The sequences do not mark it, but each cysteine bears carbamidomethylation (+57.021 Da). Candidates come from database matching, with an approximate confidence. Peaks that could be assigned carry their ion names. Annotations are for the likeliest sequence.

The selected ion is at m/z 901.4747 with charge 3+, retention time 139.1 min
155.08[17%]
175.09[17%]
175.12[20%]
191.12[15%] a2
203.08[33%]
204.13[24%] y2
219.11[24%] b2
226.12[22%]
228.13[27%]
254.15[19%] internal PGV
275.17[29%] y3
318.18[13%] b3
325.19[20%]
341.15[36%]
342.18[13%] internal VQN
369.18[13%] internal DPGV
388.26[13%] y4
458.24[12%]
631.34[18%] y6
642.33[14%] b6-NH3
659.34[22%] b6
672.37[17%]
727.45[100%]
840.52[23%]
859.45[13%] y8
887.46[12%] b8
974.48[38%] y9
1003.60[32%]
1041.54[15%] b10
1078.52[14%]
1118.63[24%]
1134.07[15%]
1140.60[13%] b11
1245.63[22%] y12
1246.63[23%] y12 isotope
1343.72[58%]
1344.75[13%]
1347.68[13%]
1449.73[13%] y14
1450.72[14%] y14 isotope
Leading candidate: AFVQNVLDPGVIGFGTIDDIDQIAGK
Certainty: 99%
Next best: none found
Modified residues: none
Chemical formula: C122H192N30O39
Theoretical neutral mass: 2701.3963 Da
Share of listed intensity explained: 42%
Backbone bonds with an ion: 14 of 25
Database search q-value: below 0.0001
Protein: ATPase AAA-type core domain-containing protein (SPO3323, Q5LN89)
Organism: Ruegeria pomeroyi
Observed mass: 2701.402 Da

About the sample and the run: Species in the dataset: Alteromonas macleodii and Ruegeria pomeroyi DSS-3. The sample: strain: DSS-3; material: cells; medium: acetate. The protease here was trypsin. Data acquired on Orbitrap Fusion.